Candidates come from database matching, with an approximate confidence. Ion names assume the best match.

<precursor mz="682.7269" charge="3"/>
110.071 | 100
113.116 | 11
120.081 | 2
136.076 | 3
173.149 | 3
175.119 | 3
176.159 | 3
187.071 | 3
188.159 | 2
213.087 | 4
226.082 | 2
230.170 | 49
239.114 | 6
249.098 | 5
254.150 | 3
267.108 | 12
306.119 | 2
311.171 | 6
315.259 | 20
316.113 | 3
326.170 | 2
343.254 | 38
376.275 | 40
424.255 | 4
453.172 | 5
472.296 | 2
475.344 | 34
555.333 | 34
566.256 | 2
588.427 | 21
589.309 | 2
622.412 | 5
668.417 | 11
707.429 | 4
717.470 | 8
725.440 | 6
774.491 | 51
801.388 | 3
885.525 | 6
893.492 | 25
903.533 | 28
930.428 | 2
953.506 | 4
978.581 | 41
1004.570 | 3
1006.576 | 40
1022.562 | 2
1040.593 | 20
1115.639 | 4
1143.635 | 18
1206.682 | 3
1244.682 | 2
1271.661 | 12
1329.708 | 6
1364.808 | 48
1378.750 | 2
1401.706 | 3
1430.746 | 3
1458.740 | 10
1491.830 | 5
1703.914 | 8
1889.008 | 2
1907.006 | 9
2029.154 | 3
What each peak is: 376.275 [y1 +K(+229.16)], 475.344 [y2 +V], 588.427 [y3 +I], 717.470 [y4 +E], 774.491 [y5 +G], 903.533 [y6 +E], 1040.593 [y7 +H], 1378.750 [y11], 1491.830 [y12 +I], 1703.914 [y14 +PD], 343.254 [b1 +(+229.16)-L], 555.333 [b3 +PD], 668.417 [b4 +I], 725.440 [b5 +G], 893.492 [b7 +E(-18.01)G], 1006.576 [b8 +I], 1143.635 [b9 +H], 1329.708 [b11 +EG], 1458.740 [b12 +E], 885.525 [y6-H2O], 707.429 [b5-H2O], 315.259 [a1], 978.581 [a8], 1115.639 [a9], 1430.746 [a12], 187.071 [int. EG], 213.087 [int. PD], 226.082 [int. GE(-18.01)G], 239.114 [int. HE-CO], 249.098 [int. HE-H2O], 267.108 [int. HE], 316.113 [int. EGE], 326.170 [int. PDI], 453.172 [int. HEGE], 110.071 [imm(H)], 230.170 [whole tag]
Likeliest peptide: (+229.16)-LPDIGE(-18.01)GIHEGEIVK(+229.16)
Assignment confidence: good
Could also be: none found
Modified residues: a TMT 6/10/11-plex tag on the N-terminus, dehydration on E6 and a TMT 6/10/11-plex tag on K15
Molecular formula: C87[13C]8H154N20[15N]2O27
Theoretical neutral mass: 2045.1563 Da
Mass error: +1.3 ppm
Bonds covered: 12 of 14
Observed mass: 2045.159 Da

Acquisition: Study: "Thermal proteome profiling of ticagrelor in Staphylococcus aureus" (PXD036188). Organism of origin: Staphylococcus aureus. The sample: tmt mix: ticagrelor doses and temperatures (2D thermal proteome profiling). Proteolysis: trypsin. Instrument used: Q Exactive.